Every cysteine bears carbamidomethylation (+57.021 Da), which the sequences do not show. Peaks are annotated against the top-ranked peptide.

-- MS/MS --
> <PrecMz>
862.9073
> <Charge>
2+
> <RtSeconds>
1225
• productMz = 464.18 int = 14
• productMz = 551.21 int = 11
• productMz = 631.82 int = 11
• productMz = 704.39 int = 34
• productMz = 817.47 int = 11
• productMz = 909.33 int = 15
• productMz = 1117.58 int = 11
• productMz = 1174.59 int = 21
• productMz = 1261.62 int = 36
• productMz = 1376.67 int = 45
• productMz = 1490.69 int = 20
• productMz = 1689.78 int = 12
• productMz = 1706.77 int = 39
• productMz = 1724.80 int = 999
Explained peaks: {"b4": 464.18, "b5": 551.21, "y5": 704.39, "y6": 817.47, "y9": 1117.58, "y10": 1174.59, "y11": 1261.62, "y12": 1376.67, "y13": 1490.69, "p": 1724.80}
Candidate peptides:
1) AYNN(deam)SGGENITWNRK, 0.90
2) AYN(deam)NSGGENITWNRK, 0.10
These differ only in where the modification sits.
PTMs: deamidation on N4; Precursor error: +5.0 ppm; Cleavages seen: 7 of 14

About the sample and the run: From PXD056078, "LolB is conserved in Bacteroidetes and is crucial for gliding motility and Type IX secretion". Material from Flavobacterium johnsoniae was analysed. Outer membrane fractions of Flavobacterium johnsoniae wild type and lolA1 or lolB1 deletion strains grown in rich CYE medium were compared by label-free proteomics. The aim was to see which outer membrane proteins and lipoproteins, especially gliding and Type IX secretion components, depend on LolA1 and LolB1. The protease used was trypsin. Instrument of acquisition: timsTOF Pro.